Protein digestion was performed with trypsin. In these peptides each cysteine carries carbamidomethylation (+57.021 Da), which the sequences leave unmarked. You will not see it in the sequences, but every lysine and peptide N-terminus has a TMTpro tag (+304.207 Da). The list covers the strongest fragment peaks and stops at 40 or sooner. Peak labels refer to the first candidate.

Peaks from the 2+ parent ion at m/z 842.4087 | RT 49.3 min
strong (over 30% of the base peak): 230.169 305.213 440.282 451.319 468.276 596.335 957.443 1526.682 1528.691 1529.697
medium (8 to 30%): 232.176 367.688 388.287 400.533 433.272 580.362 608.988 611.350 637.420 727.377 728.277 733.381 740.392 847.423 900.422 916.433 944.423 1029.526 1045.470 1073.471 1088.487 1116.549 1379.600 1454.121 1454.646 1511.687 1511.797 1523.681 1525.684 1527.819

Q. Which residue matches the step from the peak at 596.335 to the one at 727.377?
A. Between the peaks lies a gap of 131.042, matching methionine (M), for which the residue mass is 131.040.

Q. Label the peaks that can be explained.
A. 451.32 (y1 +K) | 611.35 (y2 +C) | 740.39 (y3 +E) | 900.42 (y4 +C) | 957.44 (y5 +G) | 1088.49 (y6 +M) | 468.28 (b1 +Y) | 596.34 (b2 +Q) | 727.38 (b3 +M) | 944.42 (b5 +GC) | 1073.47 (b6 +E) | 440.28 (a1) | 916.43 (a5) | 1045.47 (a6) | 305.21 (whole tag)

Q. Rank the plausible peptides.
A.
1. YQMGCECK (prob. 0.99)

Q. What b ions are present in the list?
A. b1, b2, b3, b5 and b6.

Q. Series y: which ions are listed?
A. y1, y2, y3, y4, y5 and y6.